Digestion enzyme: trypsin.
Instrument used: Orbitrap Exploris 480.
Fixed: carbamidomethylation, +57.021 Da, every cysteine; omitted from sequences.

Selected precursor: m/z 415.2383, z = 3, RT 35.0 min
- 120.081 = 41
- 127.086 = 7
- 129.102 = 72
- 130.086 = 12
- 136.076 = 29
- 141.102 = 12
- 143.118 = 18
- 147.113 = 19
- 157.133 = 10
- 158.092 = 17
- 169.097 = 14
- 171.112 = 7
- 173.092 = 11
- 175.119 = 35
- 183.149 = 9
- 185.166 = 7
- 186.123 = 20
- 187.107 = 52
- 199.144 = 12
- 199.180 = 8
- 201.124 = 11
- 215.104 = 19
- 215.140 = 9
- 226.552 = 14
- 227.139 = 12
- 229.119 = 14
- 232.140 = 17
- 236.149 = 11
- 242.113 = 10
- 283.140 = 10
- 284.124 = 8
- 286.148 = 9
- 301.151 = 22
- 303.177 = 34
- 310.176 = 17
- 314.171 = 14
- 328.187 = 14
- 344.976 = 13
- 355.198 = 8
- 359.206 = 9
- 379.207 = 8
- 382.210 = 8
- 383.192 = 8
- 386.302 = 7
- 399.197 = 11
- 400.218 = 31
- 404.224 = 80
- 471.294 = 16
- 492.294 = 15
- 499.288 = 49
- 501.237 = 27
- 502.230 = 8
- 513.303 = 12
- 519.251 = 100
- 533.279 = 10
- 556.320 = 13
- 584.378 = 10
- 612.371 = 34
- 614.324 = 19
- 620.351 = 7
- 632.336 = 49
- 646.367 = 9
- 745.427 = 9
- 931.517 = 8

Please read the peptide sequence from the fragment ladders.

The uncharged mass of the precursor at m/z 415.2383 (3+) is 1242.693 Da.

We read the y series from the C-terminus, starting from water plus a proton (19.018):
y1 175.119: +156.101 = R
y2 232.140: +57.021 = G
y3 303.177: +71.037 = A
y4 404.224: +101.047 = T
y5 519.251: +115.027 = D
y6 632.336: +113.085 = L/I
y7 745.427: +113.091 = L/I
From: last y ion; to: whole peptide (MH+); difference: 498.27 = a gap that this step does not resolve

b series, N-terminal end first, starting from the mass of a proton (1.007):
b2 186.123: +185.116 = a gap (could be G + K, in either order)
b3 301.151: +115.028 = D
b4 400.218: +99.067 = V
b5 499.288: +99.070 = V
b6 612.371: +113.083 = L/I

Putting the steps together: [185.116 Da]DVVLLDTAGR. This is not a full sequence. Read L as L or I.

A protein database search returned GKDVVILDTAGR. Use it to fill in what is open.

185.116 Da is GK, whose residues add up to 185.116.
Its calculated mass is 1242.693 Da, and the precursor gives 1242.693.

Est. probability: 0.99
Peak identities:
m/z 519.25: y5
m/z 404.22: y4
m/z 187.11: internal DV-28
m/z 632.34: y6
m/z 499.29: b5
m/z 175.12: y1
m/z 303.18: y3
m/z 612.37: b6
m/z 400.22: b4
m/z 501.24: y5-18
m/z 301.15: b3
m/z 186.12: b2
m/z 614.32: y6-18
m/z 215.10: internal DV
m/z 158.09: y1-17
m/z 232.14: y2
m/z 471.29: a5
m/z 314.17: internal DVV
m/z 169.10: b2-17
m/z 229.12: internal LD
m/z 199.14: internal VV
m/z 201.12: internal LD-28
m/z 173.09: internal TA
m/z 584.38: a6
m/z 283.14: b3-18
m/z 745.43: y7
m/z 286.15: y3-17
m/z 502.23: y5-17
m/z 284.12: b3-17
m/z 382.21: b4-18
m/z 383.19: b4-17